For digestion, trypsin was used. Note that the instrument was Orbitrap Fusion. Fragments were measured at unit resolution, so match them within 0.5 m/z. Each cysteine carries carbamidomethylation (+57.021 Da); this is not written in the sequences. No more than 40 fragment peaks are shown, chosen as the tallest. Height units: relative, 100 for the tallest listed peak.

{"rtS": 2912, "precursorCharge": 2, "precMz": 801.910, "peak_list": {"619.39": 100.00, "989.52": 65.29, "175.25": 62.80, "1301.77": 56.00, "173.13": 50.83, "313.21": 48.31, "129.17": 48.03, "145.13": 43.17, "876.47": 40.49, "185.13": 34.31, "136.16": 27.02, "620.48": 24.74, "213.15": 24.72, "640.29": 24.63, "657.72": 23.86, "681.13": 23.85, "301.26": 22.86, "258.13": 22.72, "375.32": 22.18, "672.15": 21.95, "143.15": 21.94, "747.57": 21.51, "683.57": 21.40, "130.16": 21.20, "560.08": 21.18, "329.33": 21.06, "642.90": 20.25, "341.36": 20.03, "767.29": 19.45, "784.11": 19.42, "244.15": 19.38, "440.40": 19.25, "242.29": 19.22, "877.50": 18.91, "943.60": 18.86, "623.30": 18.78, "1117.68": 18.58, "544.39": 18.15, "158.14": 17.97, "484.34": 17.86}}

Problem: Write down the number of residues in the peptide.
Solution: 14 residues in total.

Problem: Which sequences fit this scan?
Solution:
- TAEPSQIEQPYLAR (0.99)

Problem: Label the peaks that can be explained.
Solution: 619.39 (y5), 989.52 (y8), 175.25 (y1), 1301.77 (y11), 173.13 (b2), 145.13 (a2), 876.47 (y7), 136.16 (Y immonium), 620.48 (y5 13C), 747.57 (y6), 341.36 (y3-H2O), 877.50 (y7 13C), 1117.68 (y9), 158.14 (y1-NH3)